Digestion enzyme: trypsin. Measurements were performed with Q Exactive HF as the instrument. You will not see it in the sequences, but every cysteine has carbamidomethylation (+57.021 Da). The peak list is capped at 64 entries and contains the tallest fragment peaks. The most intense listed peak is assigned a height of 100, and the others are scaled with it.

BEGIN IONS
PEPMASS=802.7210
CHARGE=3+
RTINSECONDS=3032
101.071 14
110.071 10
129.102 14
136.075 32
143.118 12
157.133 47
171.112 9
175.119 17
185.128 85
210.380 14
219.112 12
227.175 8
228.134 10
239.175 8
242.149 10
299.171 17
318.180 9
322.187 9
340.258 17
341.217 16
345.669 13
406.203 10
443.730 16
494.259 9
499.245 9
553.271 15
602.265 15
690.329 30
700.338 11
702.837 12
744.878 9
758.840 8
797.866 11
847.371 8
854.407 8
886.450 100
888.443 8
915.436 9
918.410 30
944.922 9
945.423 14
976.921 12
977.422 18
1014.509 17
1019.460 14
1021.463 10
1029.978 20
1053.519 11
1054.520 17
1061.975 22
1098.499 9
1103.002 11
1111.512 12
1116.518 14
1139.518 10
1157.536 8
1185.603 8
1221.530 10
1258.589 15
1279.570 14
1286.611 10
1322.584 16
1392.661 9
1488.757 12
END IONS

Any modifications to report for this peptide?
No, none.

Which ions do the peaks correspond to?
175.119 y1 +R, 406.203 y4 +GSS, 553.271 y5 +F, 690.329 y6 +H, 345.669 y6²⁺, 886.450 y8 +PV, 443.730 y8²⁺, 1014.509 y9 +Q, 1488.757 y13, 744.878 y13²⁺, 1111.512 y19²⁺, 185.128 b2 +AL, 299.171 b3 +N, 918.410 b8, 1116.518 b10 +PT, 1279.570 b11 +Y, 1392.661 b12 +I, 499.245 y9-NH3²⁺, 1103.002 y19-NH3²⁺, 1098.499 b10-H2O, 157.133 a2, 228.134 int. LN, 242.149 int. IQ, 101.071 imm(Q), 110.071 imm(H), 136.075 imm(Y)

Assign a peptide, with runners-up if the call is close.
ALNMYSHTPTYIQPVHFGSSR
Certainty: 90%

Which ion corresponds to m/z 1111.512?
The ion y19²⁺ accounts for m/z 1111.512: the last 19 residues (NMYSHTPTYIQPVHFGSSR), charge 2+.